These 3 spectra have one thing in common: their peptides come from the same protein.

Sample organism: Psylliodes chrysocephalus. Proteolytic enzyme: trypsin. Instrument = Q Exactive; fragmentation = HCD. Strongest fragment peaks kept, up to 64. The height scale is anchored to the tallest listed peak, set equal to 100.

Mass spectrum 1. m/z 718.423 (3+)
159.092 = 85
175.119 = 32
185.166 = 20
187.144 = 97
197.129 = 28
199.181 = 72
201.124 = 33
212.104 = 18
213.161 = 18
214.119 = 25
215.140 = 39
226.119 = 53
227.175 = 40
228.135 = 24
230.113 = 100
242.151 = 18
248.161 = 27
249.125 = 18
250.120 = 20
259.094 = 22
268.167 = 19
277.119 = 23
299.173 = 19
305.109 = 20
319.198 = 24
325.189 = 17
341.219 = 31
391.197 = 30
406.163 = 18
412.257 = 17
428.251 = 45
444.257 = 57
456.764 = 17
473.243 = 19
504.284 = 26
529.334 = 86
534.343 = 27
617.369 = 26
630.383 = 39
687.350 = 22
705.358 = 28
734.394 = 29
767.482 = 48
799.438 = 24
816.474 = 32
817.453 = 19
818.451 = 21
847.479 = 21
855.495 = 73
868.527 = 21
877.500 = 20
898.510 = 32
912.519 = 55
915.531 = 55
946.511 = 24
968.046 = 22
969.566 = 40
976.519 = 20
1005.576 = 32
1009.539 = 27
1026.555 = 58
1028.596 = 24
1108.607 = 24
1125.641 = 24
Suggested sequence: LLNYLAQVLVNGPQTPLATK
Reliability: 0.90
Other candidates: none close
Fragment annotation:
* 185.166 = VL-CO internal
* 199.181 = a2
* 212.104 = QT-H2O internal
* 213.161 = VL internal
* 214.119 = VN internal
* 226.119 = PQ internal
* 227.175 = b2
* 228.135 = LN internal
* 230.113 = QT internal
* 248.161 = y2
* 299.173 = AQV internal
* 319.198 = y3
* 341.219 = b3
* 391.197 = LNY internal
* 412.257 = LAQV internal
* 428.251 = y8++
* 456.764 = y9++
* 504.284 = b4
* 529.334 = y5
* 617.369 = b5
* 630.383 = y6
* 799.438 = b7-NH3
* 816.474 = b7
* 855.495 = y8
* 898.510 = b8-NH3
* 912.519 = y9
* 915.531 = b8
* 1009.539 = y10-NH3
* 1026.555 = y10
* 1108.607 = y11-NH3
* 1125.641 = y11

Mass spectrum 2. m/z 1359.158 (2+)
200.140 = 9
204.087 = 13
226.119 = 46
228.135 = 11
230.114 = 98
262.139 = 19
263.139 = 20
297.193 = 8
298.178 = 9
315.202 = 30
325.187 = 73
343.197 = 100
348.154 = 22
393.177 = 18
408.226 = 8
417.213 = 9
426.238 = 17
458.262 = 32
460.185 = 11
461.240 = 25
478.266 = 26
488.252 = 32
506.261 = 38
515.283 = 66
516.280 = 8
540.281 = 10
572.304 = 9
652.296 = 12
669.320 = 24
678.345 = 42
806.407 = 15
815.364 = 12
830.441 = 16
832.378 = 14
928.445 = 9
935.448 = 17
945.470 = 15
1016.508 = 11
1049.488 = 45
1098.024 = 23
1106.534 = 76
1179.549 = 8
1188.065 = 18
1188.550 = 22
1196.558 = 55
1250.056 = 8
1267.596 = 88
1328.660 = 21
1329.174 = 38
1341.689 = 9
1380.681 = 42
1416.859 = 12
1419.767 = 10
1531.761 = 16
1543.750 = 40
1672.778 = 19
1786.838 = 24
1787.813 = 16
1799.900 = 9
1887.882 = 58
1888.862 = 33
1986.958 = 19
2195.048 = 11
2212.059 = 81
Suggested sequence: SAALYPQVTNEYLAFNEQYGPVDK
Reliability: 0.99
Other candidates: none close
Fragment annotation:
* 200.140 = QV-CO internal
* 226.119 = PQ internal
* 228.135 = QV internal
* 230.114 = b3
* 262.139 = y2
* 315.202 = a4
* 325.187 = b4-H2O
* 343.197 = b4
* 417.213 = YGPV internal
* 426.238 = PQVT internal
* 458.262 = y4
* 478.266 = a5
* 488.252 = b5-H2O
* 506.261 = b5
* 515.283 = y5
* 540.281 = PQVTN internal
* 669.320 = PQVTNE internal
* 678.345 = y6
* 806.407 = y7
* 830.441 = b8
* 935.448 = y8
* 1049.488 = y9
* 1098.024 = y19-NH3++
* 1106.534 = y19++
* 1188.065 = y20++
* 1196.558 = y10
* 1267.596 = y11
* 1380.681 = y12
* 1543.750 = y13
* 1672.778 = y14
* 1786.838 = y15
* 1887.882 = y16
* 1986.958 = y17
* 2195.048 = y19-NH3
* 2212.059 = y19

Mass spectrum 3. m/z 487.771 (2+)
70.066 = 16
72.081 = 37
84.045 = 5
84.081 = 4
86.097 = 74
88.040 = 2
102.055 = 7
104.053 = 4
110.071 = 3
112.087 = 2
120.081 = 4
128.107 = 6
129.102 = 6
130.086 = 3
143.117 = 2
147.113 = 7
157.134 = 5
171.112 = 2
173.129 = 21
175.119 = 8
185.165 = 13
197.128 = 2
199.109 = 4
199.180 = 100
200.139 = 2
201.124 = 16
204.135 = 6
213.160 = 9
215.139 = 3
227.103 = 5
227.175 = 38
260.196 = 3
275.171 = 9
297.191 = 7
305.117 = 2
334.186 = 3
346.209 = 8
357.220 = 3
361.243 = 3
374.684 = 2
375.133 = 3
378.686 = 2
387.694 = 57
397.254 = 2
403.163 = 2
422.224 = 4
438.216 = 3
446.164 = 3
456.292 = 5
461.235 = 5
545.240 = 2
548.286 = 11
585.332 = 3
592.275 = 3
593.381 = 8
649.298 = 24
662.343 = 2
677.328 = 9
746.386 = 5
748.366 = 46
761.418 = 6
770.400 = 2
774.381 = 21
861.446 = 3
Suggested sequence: LIVGMDAAGK
Reliability: 0.99
Other candidates: none close
Fragment annotation:
* 72.081 = immonium V
* 84.081 = immonium K-NH3
* 86.097 = immonium L/I
* 88.040 = immonium D
* 104.053 = immonium M
* 129.102 = y1-H2O
* 130.086 = y1-NH3
* 147.113 = y1
* 185.165 = IV-CO internal
* 199.180 = a2
* 204.135 = y2
* 213.160 = IV internal
* 227.175 = b2
* 275.171 = y3
* 346.209 = y4
* 374.684 = y8++
* 375.133 = GMDA internal
* 403.163 = VGMD internal
* 422.224 = y9-H2O++
* 461.235 = y5
* 592.275 = y6
* 649.298 = y7
* 748.366 = y8
* 861.446 = y9

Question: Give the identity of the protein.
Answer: Pyruvate carboxylase (PSYICH_LOCUS11609, A0A9P0CYZ9).

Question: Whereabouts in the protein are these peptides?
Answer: LLNYLAQVLVNGPQTPLATK (494-513), LIVGMDAAGK (692-701), SAALYPQVTNEYLAFNEQYGPVDK (1014-1037).

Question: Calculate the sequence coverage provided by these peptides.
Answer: 54 of 1184 residues, which is 5%.